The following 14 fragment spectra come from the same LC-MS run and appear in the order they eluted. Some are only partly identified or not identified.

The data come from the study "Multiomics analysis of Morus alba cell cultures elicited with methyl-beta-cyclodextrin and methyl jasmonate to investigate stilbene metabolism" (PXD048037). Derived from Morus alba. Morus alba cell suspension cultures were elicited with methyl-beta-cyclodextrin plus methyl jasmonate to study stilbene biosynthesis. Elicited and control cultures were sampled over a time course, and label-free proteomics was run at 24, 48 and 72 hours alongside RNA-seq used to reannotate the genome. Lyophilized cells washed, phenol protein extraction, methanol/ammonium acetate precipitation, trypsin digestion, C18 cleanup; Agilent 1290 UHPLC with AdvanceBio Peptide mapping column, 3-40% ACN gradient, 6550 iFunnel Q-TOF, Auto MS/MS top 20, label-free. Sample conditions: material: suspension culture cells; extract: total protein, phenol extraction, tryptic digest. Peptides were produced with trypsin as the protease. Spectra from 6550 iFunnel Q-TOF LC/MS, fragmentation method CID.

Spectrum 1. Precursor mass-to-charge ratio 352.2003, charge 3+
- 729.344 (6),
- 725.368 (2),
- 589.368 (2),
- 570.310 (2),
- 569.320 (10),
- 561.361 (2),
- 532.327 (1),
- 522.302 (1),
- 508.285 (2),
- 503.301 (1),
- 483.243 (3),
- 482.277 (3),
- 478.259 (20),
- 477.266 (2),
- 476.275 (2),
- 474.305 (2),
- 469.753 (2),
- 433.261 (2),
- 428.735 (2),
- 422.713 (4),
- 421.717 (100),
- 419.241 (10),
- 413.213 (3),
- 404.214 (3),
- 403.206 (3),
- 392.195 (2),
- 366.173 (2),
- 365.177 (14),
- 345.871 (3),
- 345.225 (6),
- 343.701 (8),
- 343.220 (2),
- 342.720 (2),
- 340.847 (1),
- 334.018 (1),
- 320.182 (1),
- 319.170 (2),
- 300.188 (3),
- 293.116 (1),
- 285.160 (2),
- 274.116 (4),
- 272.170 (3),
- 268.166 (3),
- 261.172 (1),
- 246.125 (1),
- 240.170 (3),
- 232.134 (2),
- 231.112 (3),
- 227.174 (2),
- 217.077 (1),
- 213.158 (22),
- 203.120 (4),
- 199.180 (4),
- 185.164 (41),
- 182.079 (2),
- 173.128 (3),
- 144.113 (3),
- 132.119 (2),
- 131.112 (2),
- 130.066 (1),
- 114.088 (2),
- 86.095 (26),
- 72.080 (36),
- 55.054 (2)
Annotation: 72.080: immonium V, 86.095: immonium L/I, 185.164: a2, 199.180: int. IL-CO, 213.158: b2, 227.174: int. IL, 285.160: y5(2+), 345.225: y3, 365.177: y6(2+), 421.717: y7(2+), 469.753: y8-NH3(2+), 478.259: y8(2+), 482.277: y4, 569.320: y5, 729.344: y6
Hits:
#1 VILC[+57.0215]SHLGR, probability 99%

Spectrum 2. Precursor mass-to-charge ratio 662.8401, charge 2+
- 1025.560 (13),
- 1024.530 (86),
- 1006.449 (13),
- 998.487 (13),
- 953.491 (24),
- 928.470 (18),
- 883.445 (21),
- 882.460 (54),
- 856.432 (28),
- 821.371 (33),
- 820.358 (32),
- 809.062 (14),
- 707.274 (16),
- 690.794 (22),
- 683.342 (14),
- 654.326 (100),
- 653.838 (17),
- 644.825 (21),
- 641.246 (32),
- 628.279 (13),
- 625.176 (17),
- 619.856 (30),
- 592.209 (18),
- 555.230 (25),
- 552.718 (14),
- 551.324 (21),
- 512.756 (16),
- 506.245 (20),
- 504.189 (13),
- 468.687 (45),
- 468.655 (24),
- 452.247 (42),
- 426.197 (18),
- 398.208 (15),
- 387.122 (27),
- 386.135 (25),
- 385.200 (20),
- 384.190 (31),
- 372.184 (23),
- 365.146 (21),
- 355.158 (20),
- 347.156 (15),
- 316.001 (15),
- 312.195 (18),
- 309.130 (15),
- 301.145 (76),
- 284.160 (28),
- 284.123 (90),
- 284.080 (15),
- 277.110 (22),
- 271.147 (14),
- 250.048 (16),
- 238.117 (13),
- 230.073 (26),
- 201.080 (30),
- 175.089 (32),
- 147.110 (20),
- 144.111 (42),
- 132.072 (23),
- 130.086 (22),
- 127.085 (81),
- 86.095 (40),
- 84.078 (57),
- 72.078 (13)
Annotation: no ion series assigned
Hits: no reliable match

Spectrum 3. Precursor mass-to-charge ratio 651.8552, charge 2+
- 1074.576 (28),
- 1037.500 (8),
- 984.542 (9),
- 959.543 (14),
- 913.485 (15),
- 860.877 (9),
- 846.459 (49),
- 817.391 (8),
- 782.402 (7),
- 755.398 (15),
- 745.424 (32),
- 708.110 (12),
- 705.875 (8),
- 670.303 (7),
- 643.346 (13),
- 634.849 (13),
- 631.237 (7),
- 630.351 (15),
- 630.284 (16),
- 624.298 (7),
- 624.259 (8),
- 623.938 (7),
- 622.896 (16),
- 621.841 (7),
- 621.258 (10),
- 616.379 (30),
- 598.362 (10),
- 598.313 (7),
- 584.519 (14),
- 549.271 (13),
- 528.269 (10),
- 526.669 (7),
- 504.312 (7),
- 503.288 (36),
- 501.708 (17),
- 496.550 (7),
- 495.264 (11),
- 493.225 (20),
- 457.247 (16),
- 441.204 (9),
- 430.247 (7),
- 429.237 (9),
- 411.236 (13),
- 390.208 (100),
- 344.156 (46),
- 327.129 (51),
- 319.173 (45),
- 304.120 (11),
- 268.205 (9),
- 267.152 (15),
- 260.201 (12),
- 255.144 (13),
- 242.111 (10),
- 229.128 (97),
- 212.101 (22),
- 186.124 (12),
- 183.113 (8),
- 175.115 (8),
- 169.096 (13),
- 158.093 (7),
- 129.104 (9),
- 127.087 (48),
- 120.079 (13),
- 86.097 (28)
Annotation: 86.097: immonium L/I, 158.093: y1-NH3, 212.101: b2-NH3, 229.128: b2, 319.173: y3, 327.129: b3-NH3, 344.156: b3, 390.208: y4, 457.247: b4, 503.288: y5, 598.362: y6-H2O, 616.379: y6, 643.346: precursor-NH3(2+), 670.303: b6-NH3, 745.424: y7, 782.402: b7-H2O, 846.459: y8, 913.485: b8, 959.543: y9, 984.542: b9, 1074.576: y10
Hits:
#1 GK[+43.0058]DITELIASGR, probability 70%
#2 [+43.0058]-GKDITELIASGR, probability 15%

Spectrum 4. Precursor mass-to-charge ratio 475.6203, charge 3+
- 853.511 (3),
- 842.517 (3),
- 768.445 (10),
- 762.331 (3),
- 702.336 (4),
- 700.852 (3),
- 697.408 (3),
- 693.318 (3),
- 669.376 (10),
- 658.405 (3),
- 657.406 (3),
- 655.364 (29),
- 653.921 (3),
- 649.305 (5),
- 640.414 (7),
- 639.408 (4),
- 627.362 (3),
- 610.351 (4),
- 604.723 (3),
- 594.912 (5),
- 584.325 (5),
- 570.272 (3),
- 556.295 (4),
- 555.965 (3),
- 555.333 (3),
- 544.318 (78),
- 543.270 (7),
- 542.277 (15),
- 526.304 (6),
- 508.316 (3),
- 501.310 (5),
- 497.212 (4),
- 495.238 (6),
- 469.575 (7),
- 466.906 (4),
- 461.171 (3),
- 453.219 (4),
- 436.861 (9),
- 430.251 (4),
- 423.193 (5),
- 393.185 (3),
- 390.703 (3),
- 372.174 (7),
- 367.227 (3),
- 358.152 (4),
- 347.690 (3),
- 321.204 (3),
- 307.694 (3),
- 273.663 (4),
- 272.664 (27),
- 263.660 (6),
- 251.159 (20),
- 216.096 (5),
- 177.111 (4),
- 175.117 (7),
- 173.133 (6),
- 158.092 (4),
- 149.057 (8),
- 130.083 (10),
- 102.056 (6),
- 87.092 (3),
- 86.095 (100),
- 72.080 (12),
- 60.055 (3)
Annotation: 72.080: immonium V, 86.095: immonium L/I, 102.056: immonium E, 158.092: y1-NH3, 175.117: y1, 263.660: y4-H2O(2+), 272.664: y4(2+), 372.174: int. LEE, 526.304: y4-H2O, 544.318: y4, 584.325: b5, 655.364: b6, 657.406: y5, 768.445: b7
Hits:
#1 ILEEVALIPTK[+43.0058]R, probability 40%

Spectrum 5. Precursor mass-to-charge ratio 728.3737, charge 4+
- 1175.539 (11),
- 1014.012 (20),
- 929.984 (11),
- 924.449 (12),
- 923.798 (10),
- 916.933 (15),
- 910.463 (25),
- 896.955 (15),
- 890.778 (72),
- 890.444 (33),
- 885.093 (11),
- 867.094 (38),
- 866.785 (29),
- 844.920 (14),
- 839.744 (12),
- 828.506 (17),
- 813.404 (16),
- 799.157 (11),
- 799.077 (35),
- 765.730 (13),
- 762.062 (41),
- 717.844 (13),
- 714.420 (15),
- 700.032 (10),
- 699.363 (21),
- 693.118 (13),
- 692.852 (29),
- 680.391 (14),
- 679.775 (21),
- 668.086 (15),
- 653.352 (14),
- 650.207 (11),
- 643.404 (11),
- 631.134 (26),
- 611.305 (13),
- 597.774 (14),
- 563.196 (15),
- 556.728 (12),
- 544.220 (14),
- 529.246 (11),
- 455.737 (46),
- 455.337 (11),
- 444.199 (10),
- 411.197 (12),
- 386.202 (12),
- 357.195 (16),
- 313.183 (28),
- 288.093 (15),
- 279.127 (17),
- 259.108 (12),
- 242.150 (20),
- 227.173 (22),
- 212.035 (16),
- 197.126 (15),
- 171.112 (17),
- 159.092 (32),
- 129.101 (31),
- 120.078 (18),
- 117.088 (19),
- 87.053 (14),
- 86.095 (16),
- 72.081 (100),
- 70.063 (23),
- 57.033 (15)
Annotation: 70.063: immonium P, 72.081: immonium V, 86.095: immonium L/I, 159.092: immonium W, 242.150: b3, 313.183: b4, 386.202: y3-NH3, 411.197: int. PQAN, 455.737: y8(2+), 668.086: y24(4+), 692.852: y25(4+), 813.404: y7, 890.444: y24(3+), 890.778: y24(3+) M+1, 910.463: y8, 1014.012: y18(2+)
Hits:
#1 AAVAWEAGKPLVIEEVEVAPPQANEVR plus a calcium ion in place of two protons (+37.947 Da), site not determined, probability 30%

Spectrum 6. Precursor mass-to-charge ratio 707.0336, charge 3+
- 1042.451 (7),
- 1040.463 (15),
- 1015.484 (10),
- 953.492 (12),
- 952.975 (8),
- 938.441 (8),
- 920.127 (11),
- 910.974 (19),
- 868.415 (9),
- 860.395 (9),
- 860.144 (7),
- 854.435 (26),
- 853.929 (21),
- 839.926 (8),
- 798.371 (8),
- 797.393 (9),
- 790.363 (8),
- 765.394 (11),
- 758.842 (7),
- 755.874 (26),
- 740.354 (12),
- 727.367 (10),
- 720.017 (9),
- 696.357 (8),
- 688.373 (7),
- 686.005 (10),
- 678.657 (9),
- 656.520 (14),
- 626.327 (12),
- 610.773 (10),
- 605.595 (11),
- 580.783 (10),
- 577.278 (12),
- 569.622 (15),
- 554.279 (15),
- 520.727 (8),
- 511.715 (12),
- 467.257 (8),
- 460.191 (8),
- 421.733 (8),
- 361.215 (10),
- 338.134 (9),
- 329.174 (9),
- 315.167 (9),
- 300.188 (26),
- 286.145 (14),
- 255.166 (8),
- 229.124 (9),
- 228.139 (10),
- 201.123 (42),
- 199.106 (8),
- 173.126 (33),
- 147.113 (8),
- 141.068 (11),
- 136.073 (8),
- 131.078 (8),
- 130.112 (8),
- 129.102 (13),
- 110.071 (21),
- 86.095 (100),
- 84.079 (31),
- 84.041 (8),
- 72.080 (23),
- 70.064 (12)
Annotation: 70.064: immonium P, 72.080: immonium V, 86.095: immonium L/I, 136.073: immonium Y, 520.727: y9(2+), 554.279: y4, 577.278: y10(2+), 626.327: b13(2+), 740.354: y5, 868.415: y7, 1040.463: y9
Hits:
#1 VKPDLDGLGALGDAGWYCIR, probability 55%

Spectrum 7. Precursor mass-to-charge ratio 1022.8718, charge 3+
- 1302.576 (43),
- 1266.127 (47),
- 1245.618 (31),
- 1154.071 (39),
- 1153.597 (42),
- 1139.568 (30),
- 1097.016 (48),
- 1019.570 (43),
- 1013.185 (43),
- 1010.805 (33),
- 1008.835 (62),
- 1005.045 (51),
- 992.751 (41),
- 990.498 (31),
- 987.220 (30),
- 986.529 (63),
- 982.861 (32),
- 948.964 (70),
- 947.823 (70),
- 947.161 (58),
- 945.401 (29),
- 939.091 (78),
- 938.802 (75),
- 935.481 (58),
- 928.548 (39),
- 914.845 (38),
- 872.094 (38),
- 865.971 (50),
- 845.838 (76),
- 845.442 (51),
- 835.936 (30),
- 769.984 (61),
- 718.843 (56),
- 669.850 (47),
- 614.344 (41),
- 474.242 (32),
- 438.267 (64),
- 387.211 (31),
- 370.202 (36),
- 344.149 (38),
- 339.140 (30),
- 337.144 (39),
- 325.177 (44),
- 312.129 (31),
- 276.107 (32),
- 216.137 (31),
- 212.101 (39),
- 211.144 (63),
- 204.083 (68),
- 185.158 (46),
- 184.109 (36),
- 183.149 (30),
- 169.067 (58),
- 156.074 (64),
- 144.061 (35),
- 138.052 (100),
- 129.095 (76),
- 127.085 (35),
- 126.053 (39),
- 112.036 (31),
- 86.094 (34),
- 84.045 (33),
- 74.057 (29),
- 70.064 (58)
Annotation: 70.064: immonium P, 86.094: immonium L/I, 438.267: b4, 865.971: b16(2+), 947.161: y27(3+), 1153.597: y22(2+)
Hits:
#1 LNPLVSHLSLYDIAATPGVAADVSHINTR + a sodium ion in place of a proton (+21.982 Da) (site open), probability 40%

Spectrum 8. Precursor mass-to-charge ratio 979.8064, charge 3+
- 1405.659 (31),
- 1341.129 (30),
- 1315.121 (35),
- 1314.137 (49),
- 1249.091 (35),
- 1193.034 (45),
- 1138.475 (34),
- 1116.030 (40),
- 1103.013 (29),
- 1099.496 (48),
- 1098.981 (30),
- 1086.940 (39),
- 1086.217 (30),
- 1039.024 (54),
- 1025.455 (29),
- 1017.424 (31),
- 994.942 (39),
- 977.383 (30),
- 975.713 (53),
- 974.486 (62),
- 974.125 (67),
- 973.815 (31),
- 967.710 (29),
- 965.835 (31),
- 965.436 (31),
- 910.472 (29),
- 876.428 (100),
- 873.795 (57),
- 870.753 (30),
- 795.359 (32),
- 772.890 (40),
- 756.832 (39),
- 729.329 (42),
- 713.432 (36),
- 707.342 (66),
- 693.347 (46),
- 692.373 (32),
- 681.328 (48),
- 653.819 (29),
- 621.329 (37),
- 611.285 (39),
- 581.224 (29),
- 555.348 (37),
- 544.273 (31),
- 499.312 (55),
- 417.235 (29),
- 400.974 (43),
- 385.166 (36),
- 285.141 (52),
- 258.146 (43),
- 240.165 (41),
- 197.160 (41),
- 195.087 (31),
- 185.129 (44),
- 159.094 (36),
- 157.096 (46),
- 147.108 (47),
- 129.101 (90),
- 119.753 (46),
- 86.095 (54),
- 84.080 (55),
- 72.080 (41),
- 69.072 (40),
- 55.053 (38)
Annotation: 72.080: immonium V, 84.080: immonium K-NH3, 86.095: immonium L/I, 159.094: immonium W, 258.146: b2, 555.348: b5, 707.342: y5, 974.125: precursor-NH3(3+), 1025.455: y17(2+), 1098.981: y18(2+), 1099.496: y9-NH3, 1116.030: b19(2+), 1249.091: b21-NH3(2+), 1314.137: b22(2+)
Hits:
#1 KEIALWFPEGTVNWQSNAHPWIYE + a sodium ion in place of a proton (+21.982 Da) (site open), probability 40%

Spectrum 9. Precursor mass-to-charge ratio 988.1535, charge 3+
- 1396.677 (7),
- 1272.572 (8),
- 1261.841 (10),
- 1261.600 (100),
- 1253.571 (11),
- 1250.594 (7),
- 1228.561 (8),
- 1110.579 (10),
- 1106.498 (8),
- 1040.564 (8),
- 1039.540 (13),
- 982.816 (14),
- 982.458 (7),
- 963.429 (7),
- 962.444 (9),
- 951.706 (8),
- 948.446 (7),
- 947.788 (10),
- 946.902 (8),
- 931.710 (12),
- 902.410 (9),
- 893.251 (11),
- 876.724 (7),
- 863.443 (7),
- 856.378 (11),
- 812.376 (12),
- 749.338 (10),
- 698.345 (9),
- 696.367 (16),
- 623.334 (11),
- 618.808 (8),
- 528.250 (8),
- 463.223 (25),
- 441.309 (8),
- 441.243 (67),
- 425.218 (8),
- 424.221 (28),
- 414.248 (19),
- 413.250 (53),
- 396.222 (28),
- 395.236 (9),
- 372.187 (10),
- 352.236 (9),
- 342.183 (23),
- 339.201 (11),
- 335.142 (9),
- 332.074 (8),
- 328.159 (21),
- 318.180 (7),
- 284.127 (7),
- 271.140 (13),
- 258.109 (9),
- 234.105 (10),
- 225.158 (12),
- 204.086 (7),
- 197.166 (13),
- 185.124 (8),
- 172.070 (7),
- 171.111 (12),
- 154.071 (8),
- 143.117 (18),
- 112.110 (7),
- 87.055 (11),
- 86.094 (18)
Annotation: no ion series assigned
Hits: no peptide assigned

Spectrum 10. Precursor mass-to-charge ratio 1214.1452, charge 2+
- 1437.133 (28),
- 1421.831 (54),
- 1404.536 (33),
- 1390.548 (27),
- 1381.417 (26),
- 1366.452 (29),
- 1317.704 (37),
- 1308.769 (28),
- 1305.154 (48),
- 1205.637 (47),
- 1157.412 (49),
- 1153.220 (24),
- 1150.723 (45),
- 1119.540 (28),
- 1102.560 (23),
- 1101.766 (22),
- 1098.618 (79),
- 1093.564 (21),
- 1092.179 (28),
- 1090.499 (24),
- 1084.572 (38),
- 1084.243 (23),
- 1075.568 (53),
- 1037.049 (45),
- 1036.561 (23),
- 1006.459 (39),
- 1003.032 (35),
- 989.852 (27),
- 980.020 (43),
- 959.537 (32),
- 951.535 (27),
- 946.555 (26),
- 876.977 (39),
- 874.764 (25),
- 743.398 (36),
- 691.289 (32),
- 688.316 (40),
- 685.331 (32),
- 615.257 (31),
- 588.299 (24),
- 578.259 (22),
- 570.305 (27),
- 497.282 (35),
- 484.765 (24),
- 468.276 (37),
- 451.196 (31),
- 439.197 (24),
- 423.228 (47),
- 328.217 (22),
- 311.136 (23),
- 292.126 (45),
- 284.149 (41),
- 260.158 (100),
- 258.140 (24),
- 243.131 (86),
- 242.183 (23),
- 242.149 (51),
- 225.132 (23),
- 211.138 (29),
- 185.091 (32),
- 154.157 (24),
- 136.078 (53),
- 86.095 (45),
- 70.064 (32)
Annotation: 70.064: immonium P, 86.095: immonium L/I, 136.078: immonium Y, 242.149: y2-H2O, 243.131: y2-NH3, 260.158: y2, 328.217: a3, 423.228: y3, 439.197: int. FYQ, 685.331: y5, 951.535: b8, 1003.032: b17(2+), 1006.459: y8, 1036.561: y17(2+), 1075.568: b18-H2O(2+), 1084.572: b18(2+), 1098.618: b9, 1119.540: y9, 1205.637: precursor-NH3(2+), 1308.769: b11, 1421.831: b12
Hits:
#1 LLEPIKEQFPIISYADFYQL, probability 70%
#2 LLEPIKEQFPILSYADFYQL, probability 10%

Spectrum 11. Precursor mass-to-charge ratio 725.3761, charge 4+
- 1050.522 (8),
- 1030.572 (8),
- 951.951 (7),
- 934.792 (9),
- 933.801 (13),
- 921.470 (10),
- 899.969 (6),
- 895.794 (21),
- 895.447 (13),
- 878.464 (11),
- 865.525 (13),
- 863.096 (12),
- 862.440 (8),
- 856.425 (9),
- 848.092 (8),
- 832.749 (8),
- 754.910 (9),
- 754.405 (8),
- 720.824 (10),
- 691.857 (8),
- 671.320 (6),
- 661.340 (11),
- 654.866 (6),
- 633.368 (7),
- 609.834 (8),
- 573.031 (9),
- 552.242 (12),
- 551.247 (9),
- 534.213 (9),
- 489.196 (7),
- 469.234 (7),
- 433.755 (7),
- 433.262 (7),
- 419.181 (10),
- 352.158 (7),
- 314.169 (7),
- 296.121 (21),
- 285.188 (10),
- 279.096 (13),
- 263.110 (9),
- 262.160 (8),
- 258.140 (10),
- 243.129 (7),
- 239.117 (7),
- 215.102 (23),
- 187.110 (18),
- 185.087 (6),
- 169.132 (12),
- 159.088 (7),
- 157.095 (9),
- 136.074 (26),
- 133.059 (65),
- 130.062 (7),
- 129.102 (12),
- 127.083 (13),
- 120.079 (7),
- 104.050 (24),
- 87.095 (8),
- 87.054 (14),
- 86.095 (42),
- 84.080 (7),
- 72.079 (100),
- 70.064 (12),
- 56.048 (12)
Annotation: 70.064: immonium P, 72.079: immonium V, 84.080: immonium K-NH3, 86.095: immonium L/I, 104.050: immonium M, 120.079: immonium F, 129.102: y1-H2O, 159.088: immonium W, 187.110: a2, 215.102: b2, 314.169: b3, 433.262: y7(2+), 671.320: b6, 862.440: y22(3+), 865.525: y7, 878.464: b8-H2O, 895.447: y23(3+), 933.801: y24(3+), 951.951: b17(2+), 1050.522: y18(2+)
Hits:
#1 VDVDELKPVAAEWEVEAMPTFLFLK with a sodium ion in place of a proton (+21.982 Da) (unlocalised), probability 40%

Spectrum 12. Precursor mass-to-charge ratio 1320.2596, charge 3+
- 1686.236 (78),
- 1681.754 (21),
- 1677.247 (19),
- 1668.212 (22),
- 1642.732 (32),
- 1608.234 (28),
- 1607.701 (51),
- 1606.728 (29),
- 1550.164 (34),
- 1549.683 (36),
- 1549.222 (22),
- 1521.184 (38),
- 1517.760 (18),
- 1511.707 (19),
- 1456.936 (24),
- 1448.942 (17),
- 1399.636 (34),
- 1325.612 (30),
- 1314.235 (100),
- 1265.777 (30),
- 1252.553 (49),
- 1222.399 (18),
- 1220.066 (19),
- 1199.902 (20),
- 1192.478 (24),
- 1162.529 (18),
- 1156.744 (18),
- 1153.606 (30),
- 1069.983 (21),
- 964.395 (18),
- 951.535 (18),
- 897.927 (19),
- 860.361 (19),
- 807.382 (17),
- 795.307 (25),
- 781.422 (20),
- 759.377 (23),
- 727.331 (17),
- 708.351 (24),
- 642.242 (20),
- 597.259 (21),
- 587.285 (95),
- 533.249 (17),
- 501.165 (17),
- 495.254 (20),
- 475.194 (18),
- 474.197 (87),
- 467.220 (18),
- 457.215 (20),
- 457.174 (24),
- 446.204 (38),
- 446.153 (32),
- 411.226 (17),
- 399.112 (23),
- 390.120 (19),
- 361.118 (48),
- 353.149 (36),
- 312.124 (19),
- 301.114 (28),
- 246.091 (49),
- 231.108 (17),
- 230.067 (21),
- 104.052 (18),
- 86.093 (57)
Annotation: 104.052: immonium M, 246.091: b2, 361.118: b3, 446.204: a4, 457.174: b4-NH3, 474.197: b4, 587.285: b5, 708.351: y12(2+), 727.331: b7-H2O, 781.422: y6, 807.382: y14-H2O(2+), 897.927: y15(2+), 951.535: y8, 1153.606: y10, 1314.235: precursor-NH3(3+), 1325.612: y22(2+), 1521.184: y25(2+), 1549.683: y26(2+), 1642.732: y28(2+), 1677.247: y29-H2O(2+), 1686.236: y29(2+)
Hits:
#1 MNDILSADGQ[+0.9840]DFFTTYDEVYDTFDAMGLHENLLR as its M+1 isotope, probability 85%

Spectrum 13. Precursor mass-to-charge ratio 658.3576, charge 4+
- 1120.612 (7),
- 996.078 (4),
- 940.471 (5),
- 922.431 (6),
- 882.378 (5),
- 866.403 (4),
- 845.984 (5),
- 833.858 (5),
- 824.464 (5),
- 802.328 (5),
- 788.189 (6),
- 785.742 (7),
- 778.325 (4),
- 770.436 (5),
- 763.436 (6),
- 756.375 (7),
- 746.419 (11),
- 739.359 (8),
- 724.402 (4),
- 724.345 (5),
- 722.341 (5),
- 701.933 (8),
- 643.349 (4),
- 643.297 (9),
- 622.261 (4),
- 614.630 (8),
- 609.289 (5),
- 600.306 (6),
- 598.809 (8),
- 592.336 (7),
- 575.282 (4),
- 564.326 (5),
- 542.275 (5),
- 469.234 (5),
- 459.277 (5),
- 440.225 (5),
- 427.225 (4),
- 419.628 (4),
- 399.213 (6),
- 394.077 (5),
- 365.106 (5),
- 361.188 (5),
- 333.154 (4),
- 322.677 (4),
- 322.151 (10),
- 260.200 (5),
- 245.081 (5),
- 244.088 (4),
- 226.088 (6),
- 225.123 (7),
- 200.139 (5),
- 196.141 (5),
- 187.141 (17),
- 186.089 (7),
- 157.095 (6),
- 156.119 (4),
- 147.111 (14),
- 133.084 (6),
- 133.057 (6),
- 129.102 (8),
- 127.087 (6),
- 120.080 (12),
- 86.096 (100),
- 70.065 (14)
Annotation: 70.065: immonium P, 86.096: immonium L/I, 120.080: immonium F, 129.102: y1-H2O, 147.111: y1, 187.141: a2, 244.088: int. NE, 260.200: y2, 333.154: int. ANF, 564.326: y14(3+), 592.336: y5, 643.297: b6, 739.359: b7-NH3, 746.419: y6-NH3, 756.375: b7, 763.436: y6, 845.984: y14(2+), 940.471: b9
Hits:
#1 TLANENLPSPFLTLDQLK[+43.0058]ANFLK, probability 40%

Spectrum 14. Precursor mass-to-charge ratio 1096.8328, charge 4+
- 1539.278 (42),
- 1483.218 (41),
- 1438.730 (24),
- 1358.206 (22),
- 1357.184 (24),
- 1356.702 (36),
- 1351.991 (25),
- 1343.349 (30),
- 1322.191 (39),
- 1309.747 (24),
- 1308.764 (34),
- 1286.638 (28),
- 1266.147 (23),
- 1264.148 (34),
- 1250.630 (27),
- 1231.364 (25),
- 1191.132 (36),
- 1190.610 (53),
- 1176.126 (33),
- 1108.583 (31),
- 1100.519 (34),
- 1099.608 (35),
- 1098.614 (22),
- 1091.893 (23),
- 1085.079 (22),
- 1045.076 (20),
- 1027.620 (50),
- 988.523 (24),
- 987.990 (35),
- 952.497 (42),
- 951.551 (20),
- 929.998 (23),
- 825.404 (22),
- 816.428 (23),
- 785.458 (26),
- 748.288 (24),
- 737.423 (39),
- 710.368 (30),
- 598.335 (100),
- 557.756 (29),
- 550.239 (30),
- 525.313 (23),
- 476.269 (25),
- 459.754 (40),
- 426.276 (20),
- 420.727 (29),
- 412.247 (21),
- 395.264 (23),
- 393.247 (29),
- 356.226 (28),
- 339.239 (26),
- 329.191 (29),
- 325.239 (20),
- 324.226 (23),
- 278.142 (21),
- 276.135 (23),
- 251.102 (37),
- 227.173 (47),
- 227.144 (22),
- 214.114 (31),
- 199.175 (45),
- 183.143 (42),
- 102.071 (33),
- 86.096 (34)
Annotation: 86.096: immonium L/I, 227.173: b2, 324.226: int. PII, 329.191: y3, 339.239: int. PIK, 412.247: b7(2+), 476.269: b8(2+), 598.335: b10(2+), 710.368: y6, 951.551: b8, 952.497: y19(2+), 1098.614: b9, 1099.608: b9 M+1, 1108.583: y22(2+), 1250.630: y12, 1308.764: b11, 1343.349: y37(3+)
Hits:
#1 LLEPIKEQFPIISYADFYQLAGVVAVEVTGGPEVPFHPGR as its M+1 isotope, probability 50%
#2 LLEPIKEQFPIISYADFYQ[+0.9840]LAGVVAVEVTGGPEVPFHPGR, probability 30%